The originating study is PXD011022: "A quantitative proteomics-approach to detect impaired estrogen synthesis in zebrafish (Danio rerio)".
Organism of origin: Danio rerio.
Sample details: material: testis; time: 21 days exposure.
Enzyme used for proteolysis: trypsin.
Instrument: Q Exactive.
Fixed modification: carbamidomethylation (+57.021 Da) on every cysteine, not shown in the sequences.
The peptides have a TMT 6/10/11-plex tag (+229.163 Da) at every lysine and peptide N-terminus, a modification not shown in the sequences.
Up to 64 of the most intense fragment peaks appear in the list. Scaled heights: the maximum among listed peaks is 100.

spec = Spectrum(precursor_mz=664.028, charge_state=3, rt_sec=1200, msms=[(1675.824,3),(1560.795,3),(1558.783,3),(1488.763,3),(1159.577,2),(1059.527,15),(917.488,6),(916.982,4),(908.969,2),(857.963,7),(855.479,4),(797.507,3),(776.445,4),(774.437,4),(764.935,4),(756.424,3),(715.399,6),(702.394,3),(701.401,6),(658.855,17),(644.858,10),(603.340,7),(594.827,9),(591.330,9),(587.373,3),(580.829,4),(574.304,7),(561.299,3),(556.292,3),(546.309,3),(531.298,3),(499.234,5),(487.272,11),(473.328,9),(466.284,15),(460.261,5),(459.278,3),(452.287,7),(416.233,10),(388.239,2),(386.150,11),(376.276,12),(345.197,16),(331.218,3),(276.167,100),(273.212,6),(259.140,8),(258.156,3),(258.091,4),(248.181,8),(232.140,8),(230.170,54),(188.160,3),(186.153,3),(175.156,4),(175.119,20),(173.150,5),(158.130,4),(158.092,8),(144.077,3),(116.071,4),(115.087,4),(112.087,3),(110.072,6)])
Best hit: DAASKPCQIVADTR
Reliability: almost certain
Other candidates: nothing close
PTMs: only the fixed ones | Share of listed intensity explained: 67% | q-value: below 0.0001 | Source protein: Elongation factor 2b (eef2b, Q6P3J5) | Organism: Danio rerio | Observed mass: 1989.062 Da
Matched peaks:
ion	m/z
imm(R-NH3)	112.087
y1-NH3	158.092
y1	175.119
whole tag	230.170
int(PC)	258.091
y2-H2O	258.156
y2-NH3	259.140
y2	276.167
b1	345.197
int(PCQ)	386.150
a2	388.239
b2	416.233
a3	459.278
b5++	466.284
b3	487.272
int(PCQI)	499.234
a4	546.309
b4-H2O	556.292
y5	561.299
b4	574.304
int(AASK)	587.373
b7++	594.827
b8++	658.855
b9++	715.399
b10-NH3++	756.424
b10++	764.935
b12++	857.963
y9	1059.527